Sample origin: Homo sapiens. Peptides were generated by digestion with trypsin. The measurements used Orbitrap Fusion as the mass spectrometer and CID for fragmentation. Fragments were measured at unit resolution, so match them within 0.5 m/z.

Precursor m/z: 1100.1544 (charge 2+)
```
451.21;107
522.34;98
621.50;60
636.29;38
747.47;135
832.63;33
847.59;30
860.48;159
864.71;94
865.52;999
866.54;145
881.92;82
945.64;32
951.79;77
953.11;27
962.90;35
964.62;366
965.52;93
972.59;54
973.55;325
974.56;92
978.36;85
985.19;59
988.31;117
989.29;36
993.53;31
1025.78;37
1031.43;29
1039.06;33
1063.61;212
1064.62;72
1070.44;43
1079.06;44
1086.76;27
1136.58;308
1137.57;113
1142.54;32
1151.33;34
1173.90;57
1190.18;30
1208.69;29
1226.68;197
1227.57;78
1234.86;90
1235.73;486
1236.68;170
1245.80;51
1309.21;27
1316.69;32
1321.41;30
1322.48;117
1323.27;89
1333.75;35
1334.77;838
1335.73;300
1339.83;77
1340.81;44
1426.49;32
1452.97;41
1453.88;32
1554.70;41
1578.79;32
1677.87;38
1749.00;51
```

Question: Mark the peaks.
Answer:
451.21,y1 +K(+304.21)
522.34,y2 +A
621.50,y3 +V
865.52,y5 +PF
964.62,y6 +V
1063.61,y7 +V
1226.68,y8 +Y
1339.83,y9 +L
1452.97,y10 +L
747.47,b4
860.48,b5 +L
973.55,b6 +L
1136.58,b7 +Y
1235.73,b8 +V
1334.77,b9 +V
1578.79,b11 +PF
1677.87,b12 +V
1749.00,b13 +A
847.59,y5-H2O
1208.69,y8-H2O
1316.69,b9-H2O
945.64,a6
866.54,y5 isotope
965.52,y6 isotope
974.56,b6 isotope
1064.62,y7 isotope
1137.57,b7 isotope
1227.57,y8 isotope
1236.68,b8 isotope
1335.73,b9 isotope
1340.81,y9 isotope
1453.88,y10 isotope

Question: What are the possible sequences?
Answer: (+304.21)-GQQELLYVVPFVAK(+304.21)
Posterior probability: 99%
Alternatives: none

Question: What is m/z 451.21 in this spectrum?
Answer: Assignment for m/z 451.21: y1, i.e. the last residue (K), charge 1+.

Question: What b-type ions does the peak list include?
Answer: b4, b5, b6, b7, b8, b9, b11, b12 and b13.

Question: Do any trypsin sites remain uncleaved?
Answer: None were missed.